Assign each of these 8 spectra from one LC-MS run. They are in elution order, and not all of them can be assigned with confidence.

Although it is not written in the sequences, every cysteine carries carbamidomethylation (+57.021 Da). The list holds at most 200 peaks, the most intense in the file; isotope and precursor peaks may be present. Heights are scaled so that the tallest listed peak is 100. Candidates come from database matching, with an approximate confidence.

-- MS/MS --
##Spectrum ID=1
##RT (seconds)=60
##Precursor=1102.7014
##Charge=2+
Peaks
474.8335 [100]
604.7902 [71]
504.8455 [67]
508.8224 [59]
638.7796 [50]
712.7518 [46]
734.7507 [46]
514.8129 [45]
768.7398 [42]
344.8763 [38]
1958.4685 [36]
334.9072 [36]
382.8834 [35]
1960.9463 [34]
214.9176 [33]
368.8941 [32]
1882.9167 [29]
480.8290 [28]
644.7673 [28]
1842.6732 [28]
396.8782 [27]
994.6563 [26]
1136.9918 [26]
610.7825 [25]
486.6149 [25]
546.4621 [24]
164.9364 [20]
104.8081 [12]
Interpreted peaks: -
Candidate: unassigned
Observed mass: 2203.388 Da

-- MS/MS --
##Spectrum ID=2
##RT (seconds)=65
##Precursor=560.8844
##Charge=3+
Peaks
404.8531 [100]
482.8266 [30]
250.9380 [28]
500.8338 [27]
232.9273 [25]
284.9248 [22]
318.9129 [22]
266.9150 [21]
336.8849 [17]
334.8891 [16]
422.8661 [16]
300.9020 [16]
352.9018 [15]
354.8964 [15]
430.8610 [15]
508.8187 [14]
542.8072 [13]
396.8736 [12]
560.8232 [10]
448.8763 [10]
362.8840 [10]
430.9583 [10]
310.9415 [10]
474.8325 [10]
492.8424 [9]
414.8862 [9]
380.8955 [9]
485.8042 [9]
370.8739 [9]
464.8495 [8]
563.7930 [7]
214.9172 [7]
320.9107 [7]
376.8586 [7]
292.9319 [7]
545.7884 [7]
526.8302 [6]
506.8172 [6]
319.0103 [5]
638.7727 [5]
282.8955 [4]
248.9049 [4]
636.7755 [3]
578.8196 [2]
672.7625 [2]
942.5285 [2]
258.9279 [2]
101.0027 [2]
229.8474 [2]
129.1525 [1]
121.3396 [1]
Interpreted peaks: -
Candidate: unknown
Observed mass: 1679.631 Da

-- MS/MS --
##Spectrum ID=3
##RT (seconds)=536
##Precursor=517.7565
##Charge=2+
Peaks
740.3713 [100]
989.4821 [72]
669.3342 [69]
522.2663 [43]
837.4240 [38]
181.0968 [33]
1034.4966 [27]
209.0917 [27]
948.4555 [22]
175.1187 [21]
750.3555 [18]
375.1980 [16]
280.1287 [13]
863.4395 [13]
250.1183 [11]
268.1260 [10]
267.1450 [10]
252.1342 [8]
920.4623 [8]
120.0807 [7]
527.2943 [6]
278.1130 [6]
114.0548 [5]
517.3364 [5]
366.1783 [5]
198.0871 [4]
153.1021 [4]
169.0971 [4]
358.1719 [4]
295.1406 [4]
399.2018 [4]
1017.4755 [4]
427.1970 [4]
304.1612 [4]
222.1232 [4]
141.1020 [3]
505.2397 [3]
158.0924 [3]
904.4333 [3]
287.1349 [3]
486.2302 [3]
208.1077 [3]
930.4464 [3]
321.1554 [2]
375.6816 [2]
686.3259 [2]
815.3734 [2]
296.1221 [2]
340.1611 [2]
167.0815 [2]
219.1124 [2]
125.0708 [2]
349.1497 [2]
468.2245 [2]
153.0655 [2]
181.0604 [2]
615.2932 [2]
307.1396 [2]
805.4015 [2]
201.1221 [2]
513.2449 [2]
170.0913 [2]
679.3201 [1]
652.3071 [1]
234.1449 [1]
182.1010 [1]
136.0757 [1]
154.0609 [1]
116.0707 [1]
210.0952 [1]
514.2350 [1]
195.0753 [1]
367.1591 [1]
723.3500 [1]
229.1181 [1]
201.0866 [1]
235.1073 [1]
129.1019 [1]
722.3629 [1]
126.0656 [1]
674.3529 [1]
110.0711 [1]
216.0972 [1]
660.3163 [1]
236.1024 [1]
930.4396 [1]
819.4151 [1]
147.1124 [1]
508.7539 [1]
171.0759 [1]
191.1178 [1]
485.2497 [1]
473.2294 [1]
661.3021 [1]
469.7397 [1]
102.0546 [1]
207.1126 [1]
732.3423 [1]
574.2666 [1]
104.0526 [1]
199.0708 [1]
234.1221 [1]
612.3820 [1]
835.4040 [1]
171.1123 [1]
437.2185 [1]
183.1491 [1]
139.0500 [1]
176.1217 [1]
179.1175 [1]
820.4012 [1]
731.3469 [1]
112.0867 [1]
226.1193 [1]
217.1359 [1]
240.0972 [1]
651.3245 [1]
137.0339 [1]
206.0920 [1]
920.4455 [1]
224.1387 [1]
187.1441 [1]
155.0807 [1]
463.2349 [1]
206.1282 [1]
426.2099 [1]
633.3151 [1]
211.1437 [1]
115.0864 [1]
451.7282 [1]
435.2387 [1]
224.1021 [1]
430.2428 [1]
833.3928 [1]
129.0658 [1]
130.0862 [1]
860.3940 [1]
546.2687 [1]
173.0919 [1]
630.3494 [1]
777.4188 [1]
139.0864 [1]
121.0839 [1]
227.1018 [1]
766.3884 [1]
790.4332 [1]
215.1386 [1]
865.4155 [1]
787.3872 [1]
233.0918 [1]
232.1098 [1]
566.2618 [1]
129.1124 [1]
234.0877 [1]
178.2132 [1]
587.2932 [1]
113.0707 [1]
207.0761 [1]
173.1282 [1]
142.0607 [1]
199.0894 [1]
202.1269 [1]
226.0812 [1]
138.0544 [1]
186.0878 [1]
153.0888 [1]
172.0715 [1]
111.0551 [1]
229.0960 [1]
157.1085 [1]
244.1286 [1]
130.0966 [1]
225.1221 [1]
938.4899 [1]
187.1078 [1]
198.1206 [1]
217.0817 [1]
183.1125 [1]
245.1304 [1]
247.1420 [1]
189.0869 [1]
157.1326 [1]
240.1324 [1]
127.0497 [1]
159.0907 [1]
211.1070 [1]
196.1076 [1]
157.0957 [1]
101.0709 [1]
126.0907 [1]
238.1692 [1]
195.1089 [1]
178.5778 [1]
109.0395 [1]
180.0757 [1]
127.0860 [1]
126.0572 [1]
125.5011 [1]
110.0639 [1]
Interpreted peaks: -
Candidate: unknown
Observed mass: 1033.498 Da

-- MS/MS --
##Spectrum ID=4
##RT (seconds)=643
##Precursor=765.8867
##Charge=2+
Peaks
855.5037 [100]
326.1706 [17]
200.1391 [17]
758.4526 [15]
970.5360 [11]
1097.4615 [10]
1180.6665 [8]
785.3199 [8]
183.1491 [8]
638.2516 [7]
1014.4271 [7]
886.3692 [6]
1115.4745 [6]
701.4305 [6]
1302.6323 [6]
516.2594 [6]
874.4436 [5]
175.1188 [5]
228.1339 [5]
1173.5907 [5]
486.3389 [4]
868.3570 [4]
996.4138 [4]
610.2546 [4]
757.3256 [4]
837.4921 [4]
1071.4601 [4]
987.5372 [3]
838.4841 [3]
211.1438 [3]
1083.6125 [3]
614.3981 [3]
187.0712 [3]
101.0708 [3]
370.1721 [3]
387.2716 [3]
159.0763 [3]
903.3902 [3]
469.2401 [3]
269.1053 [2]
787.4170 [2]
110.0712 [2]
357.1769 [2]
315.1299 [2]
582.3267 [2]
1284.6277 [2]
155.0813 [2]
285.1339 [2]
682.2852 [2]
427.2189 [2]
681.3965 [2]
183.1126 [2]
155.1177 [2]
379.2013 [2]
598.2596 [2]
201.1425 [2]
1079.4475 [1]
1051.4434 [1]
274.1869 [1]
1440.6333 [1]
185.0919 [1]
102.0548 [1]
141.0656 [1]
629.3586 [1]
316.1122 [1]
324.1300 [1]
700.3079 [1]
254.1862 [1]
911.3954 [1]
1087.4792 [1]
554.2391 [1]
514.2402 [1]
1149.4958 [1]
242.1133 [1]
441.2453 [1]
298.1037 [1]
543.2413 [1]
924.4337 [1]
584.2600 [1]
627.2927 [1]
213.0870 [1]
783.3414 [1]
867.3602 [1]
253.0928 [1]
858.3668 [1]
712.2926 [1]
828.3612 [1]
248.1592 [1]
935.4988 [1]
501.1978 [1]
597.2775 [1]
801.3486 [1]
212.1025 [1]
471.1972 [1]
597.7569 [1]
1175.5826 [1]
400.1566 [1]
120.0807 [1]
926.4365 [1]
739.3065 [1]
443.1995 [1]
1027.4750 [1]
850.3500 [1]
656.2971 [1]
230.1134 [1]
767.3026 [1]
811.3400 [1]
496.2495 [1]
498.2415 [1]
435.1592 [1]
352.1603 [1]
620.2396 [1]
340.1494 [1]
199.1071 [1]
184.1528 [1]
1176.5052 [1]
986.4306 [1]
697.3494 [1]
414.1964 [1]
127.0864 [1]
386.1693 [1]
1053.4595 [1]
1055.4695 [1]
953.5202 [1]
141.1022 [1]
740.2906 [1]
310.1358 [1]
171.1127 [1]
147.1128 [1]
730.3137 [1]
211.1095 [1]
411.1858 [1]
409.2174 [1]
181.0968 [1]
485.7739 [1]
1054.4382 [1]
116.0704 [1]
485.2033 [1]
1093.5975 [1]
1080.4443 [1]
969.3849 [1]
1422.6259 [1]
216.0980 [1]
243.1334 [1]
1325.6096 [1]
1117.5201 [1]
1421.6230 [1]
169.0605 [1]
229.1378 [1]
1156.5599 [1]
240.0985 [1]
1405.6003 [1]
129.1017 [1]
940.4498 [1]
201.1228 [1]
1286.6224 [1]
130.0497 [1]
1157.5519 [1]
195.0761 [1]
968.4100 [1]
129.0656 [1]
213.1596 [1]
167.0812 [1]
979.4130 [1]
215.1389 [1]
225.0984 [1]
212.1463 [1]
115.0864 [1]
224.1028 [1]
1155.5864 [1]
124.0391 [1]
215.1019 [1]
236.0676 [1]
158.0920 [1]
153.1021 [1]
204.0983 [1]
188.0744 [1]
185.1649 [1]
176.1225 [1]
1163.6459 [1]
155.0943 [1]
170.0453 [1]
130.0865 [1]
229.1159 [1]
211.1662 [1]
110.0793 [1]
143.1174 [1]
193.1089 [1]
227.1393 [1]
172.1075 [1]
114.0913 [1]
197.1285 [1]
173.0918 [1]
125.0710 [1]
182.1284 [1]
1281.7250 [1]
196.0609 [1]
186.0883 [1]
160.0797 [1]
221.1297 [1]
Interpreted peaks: -
Candidate: unknown
Observed mass: 1529.759 Da
Several fragments fit a peptide of similar m/z: GEQADHFTQTPLDPGSQVLVR (3+, m/z 765.72): y1 (175.1188), b2 (187.0712), y2 (274.1869), b3 (315.1299), b4 (386.1693), y3 (387.2716), y4 (486.3389), b5 (501.1978), y5 (614.3981), b6 (638.2516), y6 (701.4305), y7 (758.4526), b7 (785.3199), y8 (855.5037), b8 (886.3692), y9 (970.5360), b9 (1014.4271), y10 (1083.6125), b10 (1115.4745), y11 (1180.6665), b12 (1325.6096), b13 (1440.6333)

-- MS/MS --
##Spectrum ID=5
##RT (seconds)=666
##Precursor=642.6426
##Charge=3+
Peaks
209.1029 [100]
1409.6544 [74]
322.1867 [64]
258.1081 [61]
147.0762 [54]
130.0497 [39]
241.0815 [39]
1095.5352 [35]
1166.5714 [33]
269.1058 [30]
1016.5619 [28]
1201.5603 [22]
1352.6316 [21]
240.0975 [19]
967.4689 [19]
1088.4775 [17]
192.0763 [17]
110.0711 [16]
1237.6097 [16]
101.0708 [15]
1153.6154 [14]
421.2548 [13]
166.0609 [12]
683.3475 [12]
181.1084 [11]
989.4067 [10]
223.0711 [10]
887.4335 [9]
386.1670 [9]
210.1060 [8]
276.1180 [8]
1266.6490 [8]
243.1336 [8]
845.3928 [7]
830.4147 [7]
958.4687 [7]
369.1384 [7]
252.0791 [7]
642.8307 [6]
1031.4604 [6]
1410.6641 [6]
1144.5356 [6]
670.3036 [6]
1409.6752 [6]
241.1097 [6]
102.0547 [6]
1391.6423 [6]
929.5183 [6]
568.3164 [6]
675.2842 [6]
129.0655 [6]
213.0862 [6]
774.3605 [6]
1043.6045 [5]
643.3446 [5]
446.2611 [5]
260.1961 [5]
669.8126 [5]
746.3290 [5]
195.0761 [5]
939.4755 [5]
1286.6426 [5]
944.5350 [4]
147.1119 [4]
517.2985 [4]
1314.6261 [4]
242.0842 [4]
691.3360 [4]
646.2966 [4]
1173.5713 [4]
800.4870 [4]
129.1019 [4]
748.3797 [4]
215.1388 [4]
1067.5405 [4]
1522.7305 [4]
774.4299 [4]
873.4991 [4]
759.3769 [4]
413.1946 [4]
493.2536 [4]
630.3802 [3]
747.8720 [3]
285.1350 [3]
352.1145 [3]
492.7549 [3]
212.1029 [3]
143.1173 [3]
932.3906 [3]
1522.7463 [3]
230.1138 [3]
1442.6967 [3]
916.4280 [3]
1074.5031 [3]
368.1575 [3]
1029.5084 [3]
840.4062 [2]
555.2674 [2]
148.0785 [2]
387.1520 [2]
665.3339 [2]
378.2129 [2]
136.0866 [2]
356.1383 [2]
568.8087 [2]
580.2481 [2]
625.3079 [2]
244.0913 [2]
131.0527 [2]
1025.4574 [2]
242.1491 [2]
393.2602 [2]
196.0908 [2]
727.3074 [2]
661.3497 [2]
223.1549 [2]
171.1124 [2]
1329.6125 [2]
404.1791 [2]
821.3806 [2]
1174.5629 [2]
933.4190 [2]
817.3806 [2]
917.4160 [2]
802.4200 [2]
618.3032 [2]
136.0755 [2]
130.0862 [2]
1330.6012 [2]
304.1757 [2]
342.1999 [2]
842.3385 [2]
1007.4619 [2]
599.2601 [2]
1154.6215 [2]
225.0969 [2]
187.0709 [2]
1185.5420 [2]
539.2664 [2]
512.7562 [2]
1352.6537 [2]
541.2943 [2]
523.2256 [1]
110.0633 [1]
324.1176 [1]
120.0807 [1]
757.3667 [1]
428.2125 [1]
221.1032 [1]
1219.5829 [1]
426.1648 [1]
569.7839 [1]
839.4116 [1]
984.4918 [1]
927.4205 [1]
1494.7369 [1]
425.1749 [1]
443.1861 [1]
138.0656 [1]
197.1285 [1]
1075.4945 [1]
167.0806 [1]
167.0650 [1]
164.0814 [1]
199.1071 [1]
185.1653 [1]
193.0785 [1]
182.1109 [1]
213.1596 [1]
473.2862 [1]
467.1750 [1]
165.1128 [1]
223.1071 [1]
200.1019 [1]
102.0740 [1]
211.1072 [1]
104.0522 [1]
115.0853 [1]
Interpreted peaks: -
Candidate: unassigned
Observed mass: 1924.906 Da

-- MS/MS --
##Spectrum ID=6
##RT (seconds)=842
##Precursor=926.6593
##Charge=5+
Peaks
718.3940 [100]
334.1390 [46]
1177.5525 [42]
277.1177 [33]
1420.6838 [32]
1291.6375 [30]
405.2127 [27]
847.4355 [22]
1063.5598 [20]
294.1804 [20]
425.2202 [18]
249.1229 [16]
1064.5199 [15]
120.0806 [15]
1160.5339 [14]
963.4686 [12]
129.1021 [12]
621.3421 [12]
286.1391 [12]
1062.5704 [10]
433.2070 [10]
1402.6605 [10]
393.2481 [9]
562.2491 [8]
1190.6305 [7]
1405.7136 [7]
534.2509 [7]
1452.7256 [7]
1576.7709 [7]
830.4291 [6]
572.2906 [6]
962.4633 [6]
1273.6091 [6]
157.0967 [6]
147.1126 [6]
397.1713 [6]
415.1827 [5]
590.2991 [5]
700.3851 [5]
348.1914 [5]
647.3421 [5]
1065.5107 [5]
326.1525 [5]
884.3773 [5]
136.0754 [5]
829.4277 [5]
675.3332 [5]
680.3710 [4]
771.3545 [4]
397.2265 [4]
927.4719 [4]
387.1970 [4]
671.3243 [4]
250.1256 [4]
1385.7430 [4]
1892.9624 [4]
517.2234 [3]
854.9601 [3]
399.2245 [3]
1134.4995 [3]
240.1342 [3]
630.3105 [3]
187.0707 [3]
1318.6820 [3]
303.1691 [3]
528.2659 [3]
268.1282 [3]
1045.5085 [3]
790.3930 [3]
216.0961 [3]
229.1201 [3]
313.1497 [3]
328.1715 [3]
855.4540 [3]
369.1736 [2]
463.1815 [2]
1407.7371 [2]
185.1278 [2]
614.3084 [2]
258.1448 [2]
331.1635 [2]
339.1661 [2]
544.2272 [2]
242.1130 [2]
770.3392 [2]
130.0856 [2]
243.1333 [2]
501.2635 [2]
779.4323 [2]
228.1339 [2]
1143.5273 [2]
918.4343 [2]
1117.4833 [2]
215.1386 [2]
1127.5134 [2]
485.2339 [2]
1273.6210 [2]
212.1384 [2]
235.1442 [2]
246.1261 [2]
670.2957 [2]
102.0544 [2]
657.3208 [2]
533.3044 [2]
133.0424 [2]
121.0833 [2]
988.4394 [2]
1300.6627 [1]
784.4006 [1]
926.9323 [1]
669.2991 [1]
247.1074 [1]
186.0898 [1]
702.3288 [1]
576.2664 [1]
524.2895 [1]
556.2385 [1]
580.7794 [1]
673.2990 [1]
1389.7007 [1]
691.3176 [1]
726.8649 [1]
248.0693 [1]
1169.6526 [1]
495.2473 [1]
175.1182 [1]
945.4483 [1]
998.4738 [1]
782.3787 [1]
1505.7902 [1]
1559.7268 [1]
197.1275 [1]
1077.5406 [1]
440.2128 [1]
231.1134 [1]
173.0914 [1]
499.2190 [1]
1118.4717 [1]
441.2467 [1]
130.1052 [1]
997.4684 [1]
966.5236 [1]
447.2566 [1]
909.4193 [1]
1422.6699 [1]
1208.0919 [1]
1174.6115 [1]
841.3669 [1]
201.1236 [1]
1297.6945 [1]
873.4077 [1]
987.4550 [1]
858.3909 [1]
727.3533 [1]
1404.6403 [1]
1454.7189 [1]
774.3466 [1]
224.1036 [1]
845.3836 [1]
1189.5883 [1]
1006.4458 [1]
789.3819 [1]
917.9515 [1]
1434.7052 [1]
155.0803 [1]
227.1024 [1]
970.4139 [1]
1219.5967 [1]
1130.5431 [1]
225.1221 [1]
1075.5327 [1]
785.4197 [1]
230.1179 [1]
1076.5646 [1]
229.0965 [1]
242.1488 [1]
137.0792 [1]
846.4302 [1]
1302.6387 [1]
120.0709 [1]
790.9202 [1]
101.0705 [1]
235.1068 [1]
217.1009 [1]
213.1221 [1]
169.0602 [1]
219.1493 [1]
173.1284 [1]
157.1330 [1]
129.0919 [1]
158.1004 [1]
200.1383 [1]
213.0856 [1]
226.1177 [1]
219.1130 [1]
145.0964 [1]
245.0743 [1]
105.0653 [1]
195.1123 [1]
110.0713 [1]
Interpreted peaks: -
Candidate: none found
Observed mass: 4628.260 Da

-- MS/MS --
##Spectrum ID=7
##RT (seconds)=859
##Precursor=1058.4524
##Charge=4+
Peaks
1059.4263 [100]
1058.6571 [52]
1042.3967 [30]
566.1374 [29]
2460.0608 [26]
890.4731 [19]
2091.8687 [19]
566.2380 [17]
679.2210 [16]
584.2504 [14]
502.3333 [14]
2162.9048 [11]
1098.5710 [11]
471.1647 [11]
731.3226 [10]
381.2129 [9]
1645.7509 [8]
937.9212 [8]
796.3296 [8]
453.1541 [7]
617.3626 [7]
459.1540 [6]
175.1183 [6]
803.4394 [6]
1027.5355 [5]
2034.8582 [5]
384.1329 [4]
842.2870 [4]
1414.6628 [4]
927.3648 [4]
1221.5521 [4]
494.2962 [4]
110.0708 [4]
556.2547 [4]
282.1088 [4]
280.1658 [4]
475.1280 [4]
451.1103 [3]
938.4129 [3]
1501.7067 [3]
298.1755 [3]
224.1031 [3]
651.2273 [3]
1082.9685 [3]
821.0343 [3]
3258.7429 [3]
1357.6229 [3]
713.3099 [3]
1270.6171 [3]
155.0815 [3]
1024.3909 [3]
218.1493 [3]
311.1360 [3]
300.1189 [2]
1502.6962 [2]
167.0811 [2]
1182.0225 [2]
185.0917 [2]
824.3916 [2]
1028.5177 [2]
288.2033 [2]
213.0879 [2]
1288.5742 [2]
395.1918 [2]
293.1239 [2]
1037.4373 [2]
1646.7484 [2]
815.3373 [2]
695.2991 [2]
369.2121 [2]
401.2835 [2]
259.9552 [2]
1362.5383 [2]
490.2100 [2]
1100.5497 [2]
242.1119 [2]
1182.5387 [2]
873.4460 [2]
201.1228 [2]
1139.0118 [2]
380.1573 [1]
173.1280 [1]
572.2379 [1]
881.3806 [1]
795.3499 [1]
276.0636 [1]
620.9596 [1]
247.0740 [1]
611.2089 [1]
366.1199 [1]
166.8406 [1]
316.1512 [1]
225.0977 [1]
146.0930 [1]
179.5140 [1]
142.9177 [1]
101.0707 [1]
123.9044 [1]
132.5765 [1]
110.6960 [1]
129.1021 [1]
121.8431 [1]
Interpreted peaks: -
Candidate: no peptide assigned
Observed mass: 4229.780 Da

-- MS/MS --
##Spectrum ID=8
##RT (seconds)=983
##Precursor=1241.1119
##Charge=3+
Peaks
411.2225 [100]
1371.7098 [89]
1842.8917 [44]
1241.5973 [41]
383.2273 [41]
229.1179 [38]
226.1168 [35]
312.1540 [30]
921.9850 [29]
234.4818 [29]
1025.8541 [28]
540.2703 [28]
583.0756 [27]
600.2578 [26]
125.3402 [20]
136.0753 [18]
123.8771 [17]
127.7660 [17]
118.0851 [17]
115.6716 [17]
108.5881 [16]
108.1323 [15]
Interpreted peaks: -
Candidate: not identified
Observed mass: 3720.314 Da

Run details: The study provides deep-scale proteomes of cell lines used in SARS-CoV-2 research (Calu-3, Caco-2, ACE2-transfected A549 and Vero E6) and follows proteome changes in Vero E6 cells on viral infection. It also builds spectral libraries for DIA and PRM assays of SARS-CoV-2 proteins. The peptides result from digestion with trypsin. Instrument = Orbitrap Fusion Lumos.